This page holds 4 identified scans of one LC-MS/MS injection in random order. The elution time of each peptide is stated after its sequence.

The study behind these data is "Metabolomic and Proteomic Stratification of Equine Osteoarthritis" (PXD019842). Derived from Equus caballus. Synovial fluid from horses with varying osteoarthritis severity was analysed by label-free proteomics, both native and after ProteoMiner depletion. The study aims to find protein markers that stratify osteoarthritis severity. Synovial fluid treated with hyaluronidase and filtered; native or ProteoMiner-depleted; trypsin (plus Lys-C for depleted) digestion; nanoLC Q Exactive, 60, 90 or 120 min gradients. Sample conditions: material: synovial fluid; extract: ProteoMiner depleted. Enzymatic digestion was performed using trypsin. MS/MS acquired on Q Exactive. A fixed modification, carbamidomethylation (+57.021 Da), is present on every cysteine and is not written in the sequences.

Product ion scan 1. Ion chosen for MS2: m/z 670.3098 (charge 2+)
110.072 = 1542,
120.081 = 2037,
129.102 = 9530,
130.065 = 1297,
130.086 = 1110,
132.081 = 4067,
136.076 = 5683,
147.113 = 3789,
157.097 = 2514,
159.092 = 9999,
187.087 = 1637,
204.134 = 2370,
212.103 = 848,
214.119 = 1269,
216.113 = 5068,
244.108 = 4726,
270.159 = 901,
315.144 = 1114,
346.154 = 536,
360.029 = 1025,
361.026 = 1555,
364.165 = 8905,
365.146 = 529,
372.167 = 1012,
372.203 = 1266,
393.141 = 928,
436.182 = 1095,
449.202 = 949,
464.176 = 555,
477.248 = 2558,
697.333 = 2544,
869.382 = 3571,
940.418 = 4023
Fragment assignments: 129.102 a2, 130.086 y1-NH3, 136.076 Y immonium, 147.113 y1, 157.097 b2, 159.092 W immonium, 204.134 y2, 214.119 b3, 216.113 int(GW-CO), 244.108 int(GW), 315.144 int(GWA), 346.154 y3-H2O, 364.165 y3, 372.167 int(GWAG), 393.141 int(GDGY), 449.202 int(DGYI), 477.248 y4, 697.333 y6, 869.382 y8, 940.418 y9
Match: GVGWAGDGYICGK 99%
Retention time: 49.9 min

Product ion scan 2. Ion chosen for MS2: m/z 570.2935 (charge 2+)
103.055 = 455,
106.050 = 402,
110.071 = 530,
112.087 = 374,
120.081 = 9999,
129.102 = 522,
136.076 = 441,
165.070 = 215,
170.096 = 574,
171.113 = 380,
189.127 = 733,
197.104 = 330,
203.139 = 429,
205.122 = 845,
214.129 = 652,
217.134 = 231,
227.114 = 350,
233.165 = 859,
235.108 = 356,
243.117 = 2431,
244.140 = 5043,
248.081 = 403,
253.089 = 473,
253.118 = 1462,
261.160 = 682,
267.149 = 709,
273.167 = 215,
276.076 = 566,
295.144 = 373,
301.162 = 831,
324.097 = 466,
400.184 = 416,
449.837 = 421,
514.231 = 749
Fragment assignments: 106.050 y1, 120.081 F immonium, 171.113 b2, 235.108 y2-H2O, 253.118 y2, 267.149 b3-H2O, 295.144 int(FF), 400.184 b4, 514.231 y4
Match: IGNDLLNFFS 98%
Retention time: 84.3 min

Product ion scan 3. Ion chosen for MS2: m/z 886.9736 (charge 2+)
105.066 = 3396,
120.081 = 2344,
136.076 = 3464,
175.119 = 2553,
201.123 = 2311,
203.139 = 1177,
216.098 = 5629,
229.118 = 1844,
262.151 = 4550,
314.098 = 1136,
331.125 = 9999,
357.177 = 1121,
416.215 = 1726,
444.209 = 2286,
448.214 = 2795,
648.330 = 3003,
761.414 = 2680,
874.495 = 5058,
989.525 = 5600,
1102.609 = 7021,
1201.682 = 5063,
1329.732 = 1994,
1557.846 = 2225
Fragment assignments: 175.119 y1, 201.123 int(TV), 216.098 b2, 229.118 int(DL), 262.151 y2, 314.098 b3-NH3, 331.125 b3, 357.177 int(QDL), 416.215 a4, 444.209 b4, 448.214 y4, 648.330 y6, 761.414 y7, 874.495 y8, 989.525 y9, 1102.609 y10, 1201.682 y11, 1329.732 y12, 1557.846 y14
Match: SQDLQVIDLLTVGESR 99%
Retention time: 71.0 min

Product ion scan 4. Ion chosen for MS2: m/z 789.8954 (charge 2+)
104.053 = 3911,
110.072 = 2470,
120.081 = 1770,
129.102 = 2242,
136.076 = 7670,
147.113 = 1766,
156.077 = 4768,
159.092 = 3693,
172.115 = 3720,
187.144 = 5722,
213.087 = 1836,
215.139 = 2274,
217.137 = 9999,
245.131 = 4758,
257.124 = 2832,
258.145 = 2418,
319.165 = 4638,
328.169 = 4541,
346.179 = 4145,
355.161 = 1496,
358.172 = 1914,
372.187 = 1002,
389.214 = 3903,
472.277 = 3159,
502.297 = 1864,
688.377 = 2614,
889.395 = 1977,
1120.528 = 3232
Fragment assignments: 104.053 M immonium, 129.102 y1-H2O, 147.113 y1, 159.092 W immonium, 187.144 int(LT-CO), 215.139 int(LT), 217.137 a2, 245.131 b2, 258.145 y2-NH3, 328.169 b3-H2O, 346.179 b3, 372.187 y3-NH3, 389.214 y3, 502.297 y4, 688.377 y5, 1120.528 y9
Match: MLTITESDWLNQK 99%
Retention time: 60.4 min